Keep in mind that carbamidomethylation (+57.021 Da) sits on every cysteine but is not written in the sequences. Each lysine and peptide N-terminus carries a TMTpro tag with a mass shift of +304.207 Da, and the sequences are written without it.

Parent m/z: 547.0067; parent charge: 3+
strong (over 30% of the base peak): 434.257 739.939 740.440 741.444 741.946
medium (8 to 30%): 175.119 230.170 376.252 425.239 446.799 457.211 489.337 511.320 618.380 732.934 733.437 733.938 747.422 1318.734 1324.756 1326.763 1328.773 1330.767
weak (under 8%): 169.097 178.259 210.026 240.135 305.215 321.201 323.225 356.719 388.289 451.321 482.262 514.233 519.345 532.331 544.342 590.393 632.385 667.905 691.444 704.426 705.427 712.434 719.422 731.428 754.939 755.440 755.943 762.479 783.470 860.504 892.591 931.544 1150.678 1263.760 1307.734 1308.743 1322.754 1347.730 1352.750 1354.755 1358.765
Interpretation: ALEELATKR (high)
Chemical formula: C60[13C]14H129N15[15N]4O21
Precursor error: +1.3 ppm
Explained intensity: 20%
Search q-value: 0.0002
Protein match: Tubulin polymerization-promoting protein family member 3 (Tppp3, Q9CRB6)
Location: 78-86
Peaks accounted for: 175.119 y1+, 892.591 y5+, 446.799 y5++, 511.320 y6++, 1150.678 y7+, 1263.760 y8+, 632.385 y8++, 376.252 b1+, 489.337 b2+, 618.380 b3+, 747.422 b4+, 860.504 b5+, 931.544 b6+, 691.444 y3-NH3+, 762.479 y4-NH3+, 719.422 a4+, 305.215 intact tag

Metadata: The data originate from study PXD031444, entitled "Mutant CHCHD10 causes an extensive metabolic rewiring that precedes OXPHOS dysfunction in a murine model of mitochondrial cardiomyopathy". Species sampled: Mus musculus. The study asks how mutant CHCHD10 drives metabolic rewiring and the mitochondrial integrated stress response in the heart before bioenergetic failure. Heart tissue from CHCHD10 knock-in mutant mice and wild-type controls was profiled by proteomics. Conditions of this sample: material: heart. Digested with trypsin. Tandem mass spectra were obtained on Orbitrap Fusion Lumos by means of HCD fragmentation.